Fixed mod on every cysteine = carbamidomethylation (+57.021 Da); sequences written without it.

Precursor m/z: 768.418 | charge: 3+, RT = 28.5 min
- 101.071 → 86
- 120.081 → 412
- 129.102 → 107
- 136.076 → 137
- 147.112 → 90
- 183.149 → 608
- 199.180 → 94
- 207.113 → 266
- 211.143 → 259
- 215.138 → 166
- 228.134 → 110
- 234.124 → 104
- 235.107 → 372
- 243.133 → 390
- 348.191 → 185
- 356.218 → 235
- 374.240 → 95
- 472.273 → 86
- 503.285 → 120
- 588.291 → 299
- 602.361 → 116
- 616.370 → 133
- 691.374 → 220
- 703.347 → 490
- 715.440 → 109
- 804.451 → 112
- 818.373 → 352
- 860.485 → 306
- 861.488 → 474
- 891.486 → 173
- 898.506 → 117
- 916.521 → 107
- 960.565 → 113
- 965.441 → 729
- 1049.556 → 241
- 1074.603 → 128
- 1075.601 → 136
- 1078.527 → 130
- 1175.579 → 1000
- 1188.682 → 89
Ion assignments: 703.347 [y7]; 818.373 [y8]; 965.441 [y9]; 1078.527 [y10]; 1175.579 [y11]; 588.291 [y11²⁺]; 243.133 [b2]; 356.218 [b3]; 616.370 [b5]; 715.440 [b6]; 916.521 [b8]; 898.506 [b8-H2O]; 215.138 [a2]; 183.149 [int PI-CO]; 211.143 [int PI]; 120.081 [immonium F]
ID: IELIFVNSLVPIFDGNNSVGR
Confidence: 99%
Runners-up: nothing close
Monoisotopic mass: 2302.2321 Da
Explained intensity: 58%
Cleavages seen: 10 of 20
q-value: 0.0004
Protein: Protein DIA2 (DIA2, Q08496)
Looks chimeric with: SFIINVPFLENLK, 2+, precursor 767.44. Ions: 147.112 [y1]; 235.107 [b2]; 348.191 [b3]; 374.240 [y3]; 503.285 [y4]; 860.485 [y7]

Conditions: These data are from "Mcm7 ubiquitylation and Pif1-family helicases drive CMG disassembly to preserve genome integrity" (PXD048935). organism=Saccharomyces cerevisiae. Experimental condition: strain: W303 background; material: cell extract immunoprecipitate; time: mid S-phase; extract: IgG immunoprecipitation, gel lane cut into 40 slices. Protein digestion was performed with trypsin. Instrument: Orbitrap Exploris 480.